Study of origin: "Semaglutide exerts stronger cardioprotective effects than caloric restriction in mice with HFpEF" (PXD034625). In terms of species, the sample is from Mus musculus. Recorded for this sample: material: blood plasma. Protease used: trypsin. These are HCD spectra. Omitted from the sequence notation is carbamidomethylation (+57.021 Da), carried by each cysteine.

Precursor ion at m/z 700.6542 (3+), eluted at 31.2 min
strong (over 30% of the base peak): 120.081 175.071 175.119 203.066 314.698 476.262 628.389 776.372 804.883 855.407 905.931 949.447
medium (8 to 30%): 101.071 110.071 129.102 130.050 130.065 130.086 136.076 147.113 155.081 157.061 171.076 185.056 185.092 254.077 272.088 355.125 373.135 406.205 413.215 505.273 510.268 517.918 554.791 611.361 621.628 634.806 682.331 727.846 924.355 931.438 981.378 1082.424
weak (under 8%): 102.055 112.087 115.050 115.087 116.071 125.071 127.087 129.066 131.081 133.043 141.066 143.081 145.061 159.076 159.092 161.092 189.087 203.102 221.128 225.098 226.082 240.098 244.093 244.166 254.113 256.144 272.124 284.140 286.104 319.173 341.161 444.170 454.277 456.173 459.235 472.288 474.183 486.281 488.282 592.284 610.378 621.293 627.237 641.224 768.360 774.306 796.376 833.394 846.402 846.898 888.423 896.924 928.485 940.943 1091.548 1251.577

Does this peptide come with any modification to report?
No, none.

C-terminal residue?
Arginine [R].

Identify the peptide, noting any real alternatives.
DSSTTGPWCYTTDPTVRR (confidence 99%)

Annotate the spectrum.
175.119 y1; 628.389 y5; 314.698 y5(2+); 554.791 y9(2+); 634.806 y10(2+); 727.846 y11(2+); 776.372 y12(2+); 804.883 y13(2+); 855.407 y14(2+); 905.931 y15(2+); 949.447 y16(2+); 203.066 b2; 610.378 y5-H2O; 611.361 y5-NH3; 928.485 y8-NH3; 1091.548 y9-NH3; 1251.577 y10-NH3; 796.376 y13-NH3(2+); 846.402 y14-H2O(2+); 846.898 y14-NH3(2+); 896.924 y15-H2O(2+); 185.056 b2-H2O; 272.088 b3-H2O; 373.135 b4-H2O; 474.183 b5-H2O; 175.071 a2; 127.087 internal-GP-CO; 131.081 internal-TG-CO; 141.066 internal-TG-H2O; 155.081 internal-GP; 159.076 internal-TG; 161.092 internal-ST-CO; 171.076 internal-ST-H2O; 185.092 internal-TT-H2O; 189.087 internal-ST; 203.102 internal-TT; 256.144 internal-PW-CO; 284.140 internal-PW; 341.161 internal-GPW; 444.170 internal-PWC; 454.277 internal-PTVR; 112.087 immonium R-NH3; 133.043 immonium C(cam); 136.076 immonium Y; 159.092 immonium W

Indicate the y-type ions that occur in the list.
y1, y5, y9, y10, y11, y12, y13, y14, y15 and y16.

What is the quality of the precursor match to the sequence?
Theory gives m/z 700.6532; the error is then +1.4 ppm.

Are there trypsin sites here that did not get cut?
Cleavage was missed after R17, for a total of 1.

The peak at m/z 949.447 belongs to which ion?
m/z 949.447: y16(2+), the last 16 residues (STTGPWCYTTDPTVRR), charge 2+.